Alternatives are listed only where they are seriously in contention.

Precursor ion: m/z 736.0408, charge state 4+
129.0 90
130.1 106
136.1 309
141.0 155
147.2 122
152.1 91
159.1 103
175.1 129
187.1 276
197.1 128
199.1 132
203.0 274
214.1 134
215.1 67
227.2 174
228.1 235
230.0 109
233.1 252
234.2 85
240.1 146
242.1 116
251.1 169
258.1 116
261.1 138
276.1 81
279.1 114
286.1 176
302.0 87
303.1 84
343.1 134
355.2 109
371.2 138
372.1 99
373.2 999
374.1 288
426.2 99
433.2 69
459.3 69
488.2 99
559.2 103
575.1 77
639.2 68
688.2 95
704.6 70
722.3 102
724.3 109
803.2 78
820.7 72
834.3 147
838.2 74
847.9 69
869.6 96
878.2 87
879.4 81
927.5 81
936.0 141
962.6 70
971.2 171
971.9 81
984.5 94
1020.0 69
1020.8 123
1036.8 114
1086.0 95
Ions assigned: [(147.2, "y1 +K"), (276.1, "y2 +E"), (373.2, "y3 +P"), (488.2, "y4 +D"), (559.2, "y5 +A"), (722.3, "y6 +Y"), (187.1, "b2 +AD"), (286.1, "b3 +V"), (130.1, "y1-NH3"), (355.2, "y3-H2O"), (869.6, "y15-H3PO4++"), (984.5, "y17-H3PO4++"), (1020.0, "y18-H3PO4++"), (159.1, "a2"), (258.1, "a3 or y2-H2O"), (136.1, "imm. Y"), (374.1, "y3 iso1")]
First choice: ADVQLFMADDAYS[Phospho]HHS[Phospho]GVDYADPEK
Probability: 0.75
Not ruled out: ADVQLFMADDAY[Phospho]SHHS[Phospho]GVDYADPEK, 0.10; ADVQLFMADDAY[Phospho]S[Phospho]HHSGVDYADPEK, 0.05
From protein: Caveolin-2 (Cav2, Q9WVC3)

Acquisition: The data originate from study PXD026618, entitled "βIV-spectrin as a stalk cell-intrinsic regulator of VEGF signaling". The sample comes from Mus musculus. Conditions of this sample: material: endothelial cells; extract: phosphopeptide enrichment, TiO2. What were the spectra measured on? Orbitrap Fusion Lumos. MS2 resolution: low (0.5 m/z tolerance).